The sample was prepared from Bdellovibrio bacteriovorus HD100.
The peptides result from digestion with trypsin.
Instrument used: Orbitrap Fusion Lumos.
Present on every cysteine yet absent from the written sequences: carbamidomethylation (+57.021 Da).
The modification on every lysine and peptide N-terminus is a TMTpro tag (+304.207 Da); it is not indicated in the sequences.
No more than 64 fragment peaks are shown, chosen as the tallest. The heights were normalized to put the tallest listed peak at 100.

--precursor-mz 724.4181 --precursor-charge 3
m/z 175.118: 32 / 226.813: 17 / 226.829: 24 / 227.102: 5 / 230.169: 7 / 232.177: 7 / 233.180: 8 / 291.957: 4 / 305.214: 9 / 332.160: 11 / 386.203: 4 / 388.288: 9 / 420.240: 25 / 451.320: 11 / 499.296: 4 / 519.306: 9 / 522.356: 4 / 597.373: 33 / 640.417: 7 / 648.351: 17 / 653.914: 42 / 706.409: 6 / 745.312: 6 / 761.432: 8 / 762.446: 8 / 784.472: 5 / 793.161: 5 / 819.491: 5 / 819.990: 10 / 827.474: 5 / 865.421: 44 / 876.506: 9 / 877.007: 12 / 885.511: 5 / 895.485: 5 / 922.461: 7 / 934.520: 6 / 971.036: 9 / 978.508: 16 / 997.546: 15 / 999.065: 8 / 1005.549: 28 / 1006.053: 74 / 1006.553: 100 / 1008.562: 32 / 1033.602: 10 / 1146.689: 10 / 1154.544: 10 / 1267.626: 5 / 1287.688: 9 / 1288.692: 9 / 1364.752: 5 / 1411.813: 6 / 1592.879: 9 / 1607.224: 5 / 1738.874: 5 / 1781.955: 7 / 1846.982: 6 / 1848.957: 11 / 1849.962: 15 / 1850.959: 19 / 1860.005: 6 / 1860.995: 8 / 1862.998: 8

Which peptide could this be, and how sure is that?
DVEIKIPYAMIDR (prob. 99%)

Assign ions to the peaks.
{"y7": 865.421, "b6(2+)": 653.914, "b5(2+)": 597.373, "y1": 175.118, "b1": 420.240, "b3": 648.351, "y8": 978.508, "y12(2+)+i": 877.007, "internal PYA": 332.160, "whole tag": 305.214, "y12(2+)": 876.506, "b2": 519.306, "y10(2+)": 762.446, "b12(2+)": 999.065, "b4": 761.432, "b9(2+)": 819.491, "y3-17": 386.203}

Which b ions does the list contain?
b1, b2, b3, b4, b5, b6, b9 and b12.

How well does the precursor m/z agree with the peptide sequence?
The calculated m/z equals 724.4178; accordingly, the error equals +0.4 ppm.